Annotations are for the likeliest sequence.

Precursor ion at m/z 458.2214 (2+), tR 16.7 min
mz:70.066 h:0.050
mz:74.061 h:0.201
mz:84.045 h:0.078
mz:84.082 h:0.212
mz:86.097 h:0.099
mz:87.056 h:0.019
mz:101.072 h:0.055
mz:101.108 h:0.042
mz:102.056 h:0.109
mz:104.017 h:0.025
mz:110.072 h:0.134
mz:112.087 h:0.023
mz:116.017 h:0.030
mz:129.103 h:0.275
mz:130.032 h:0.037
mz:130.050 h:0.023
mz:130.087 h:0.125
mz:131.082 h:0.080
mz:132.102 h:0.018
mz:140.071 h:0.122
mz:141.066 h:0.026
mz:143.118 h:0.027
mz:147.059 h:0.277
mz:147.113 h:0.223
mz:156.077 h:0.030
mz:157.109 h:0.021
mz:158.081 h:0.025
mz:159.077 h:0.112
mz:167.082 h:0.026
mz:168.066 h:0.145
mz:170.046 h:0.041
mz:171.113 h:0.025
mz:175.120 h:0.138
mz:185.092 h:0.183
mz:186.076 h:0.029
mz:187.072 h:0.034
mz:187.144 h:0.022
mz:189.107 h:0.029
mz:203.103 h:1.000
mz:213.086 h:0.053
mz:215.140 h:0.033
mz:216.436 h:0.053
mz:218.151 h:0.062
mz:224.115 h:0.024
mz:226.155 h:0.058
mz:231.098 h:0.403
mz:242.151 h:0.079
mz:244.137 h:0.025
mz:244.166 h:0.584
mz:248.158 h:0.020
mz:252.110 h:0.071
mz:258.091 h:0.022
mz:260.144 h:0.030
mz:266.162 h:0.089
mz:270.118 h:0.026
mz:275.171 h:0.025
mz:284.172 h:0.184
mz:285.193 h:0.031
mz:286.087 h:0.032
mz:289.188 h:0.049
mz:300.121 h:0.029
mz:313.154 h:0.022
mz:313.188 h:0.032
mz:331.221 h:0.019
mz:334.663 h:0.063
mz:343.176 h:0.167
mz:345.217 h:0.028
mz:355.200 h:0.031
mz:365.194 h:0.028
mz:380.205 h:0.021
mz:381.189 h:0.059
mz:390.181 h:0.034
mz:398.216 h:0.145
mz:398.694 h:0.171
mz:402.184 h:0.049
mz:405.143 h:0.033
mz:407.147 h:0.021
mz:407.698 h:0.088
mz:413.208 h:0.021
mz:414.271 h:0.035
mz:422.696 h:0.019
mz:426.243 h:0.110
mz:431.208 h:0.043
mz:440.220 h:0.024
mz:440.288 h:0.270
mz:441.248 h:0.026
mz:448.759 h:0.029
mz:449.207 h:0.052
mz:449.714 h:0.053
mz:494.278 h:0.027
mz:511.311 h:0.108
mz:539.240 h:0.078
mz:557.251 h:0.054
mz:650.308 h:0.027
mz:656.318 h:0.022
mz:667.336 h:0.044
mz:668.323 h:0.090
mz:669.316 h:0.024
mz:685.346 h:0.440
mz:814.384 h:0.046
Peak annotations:
147.11 → y_1
284.17 → y_2
398.22 → y_3
685.35 → y_5
343.18 → y_5++
814.38 → y_6
407.70 → y_6++
231.10 → b_2
405.14 → b_3
129.10 → y_1-H2O
130.09 → y_1-NH3
266.16 → y_2-H2O
380.21 → y_3-H2O
381.19 → y_3-NH3
494.28 → y_4-NH3
668.32 → y_5-NH3
334.66 → y_5-NH3++
398.69 → y_6-H2O++
213.09 → b_2-H2O
74.06 → a_1
203.10 → a_2
449.71 → precursor-NH3++
224.12 → internal-NH-CO
252.11 → internal-NH
365.19 → internal-LNH
402.18 → internal-C(pam)LN
539.24 → internal-C(pam)LNH
84.05 → imm. E-H2O
84.08 → imm. K-NH3
86.10 → imm. L/I
87.06 → imm. N
101.11 → imm. K
102.06 → imm. E
110.07 → imm. H
Best match: TEC(pam)LNHK
Probability correct: 0.90
Not ruled out: -
Modifications: propionamide on C3; Formula: C37H62N12O13S; Explained intensity: 56%; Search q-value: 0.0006; Order not shown by the fragments: none

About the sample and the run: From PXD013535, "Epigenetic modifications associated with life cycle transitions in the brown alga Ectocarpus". Taxon: Ectocarpus siliculosus. Sample details: strain: Ec32; material: histones from isolated nuclei; extract: acid-extracted histones, SDS-PAGE gel band, protease digest. Digestion: trypsin. Which instrument and fragmentation? Q Exactive HF-X and HCD.